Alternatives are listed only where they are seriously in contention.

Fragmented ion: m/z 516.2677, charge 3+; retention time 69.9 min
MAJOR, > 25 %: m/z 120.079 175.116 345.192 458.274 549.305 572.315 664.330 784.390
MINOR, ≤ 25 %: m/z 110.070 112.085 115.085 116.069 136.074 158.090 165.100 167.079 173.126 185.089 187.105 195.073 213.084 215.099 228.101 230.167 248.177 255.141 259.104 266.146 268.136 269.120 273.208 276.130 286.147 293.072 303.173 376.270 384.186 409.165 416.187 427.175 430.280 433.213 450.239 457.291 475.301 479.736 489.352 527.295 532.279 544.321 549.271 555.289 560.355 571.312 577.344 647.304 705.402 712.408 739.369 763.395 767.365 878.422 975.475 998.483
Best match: (+229.16)-DLNPDVN(+0.98)VFQR (prob. 0.99)
Modified residues: a TMT 6/10/11-plex tag on the N-terminus and deamidation on N7 | Calculated monoisotopic mass: 1545.7990 Da | Precursor mass error: -11.5 ppm | Explained intensity: 79% | Bonds covered: 10 of 10 | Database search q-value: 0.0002 | Source protein: V-type proton ATPase 116 kDa subunit a 1 (Atp6v0a1, Q9Z1G4) | Position in protein: 39-49 | Order taken from the database: none
Annotation:
112.09	imm R-NH3
120.08	imm F
158.09	y1-NH3
175.12	y1
185.09	internal PD-CO
187.11	internal DV-CO
213.08	internal PD
215.10	internal DV
230.17	whole tag
276.13	internal FQ
286.15	y2-NH3
303.17	y2
345.19	b1
427.18	internal PDVN(+0.98)
430.28	a2
433.21	y3-NH3
450.24	y3
458.27	b2
532.28	y4-NH3
544.32	a3
549.31	y4
555.29	b3-NH3
572.32	b3
647.30	y5-NH3
664.33	y5
763.40	y6
767.37	b5-NH3
784.39	b5
878.42	y7
975.48	y8
998.48	b7

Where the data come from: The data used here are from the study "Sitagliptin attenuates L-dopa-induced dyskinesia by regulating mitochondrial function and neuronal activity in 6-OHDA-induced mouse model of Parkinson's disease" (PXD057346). The sample is from Mus musculus. The sample: run type: fraction series; material: striatum; mixed conditions: vehicle + L-dopa and sitagliptin + L-dopa; fraction: fraction 07. Protease used: trypsin. Instrument: Orbitrap Exploris 240, HCD.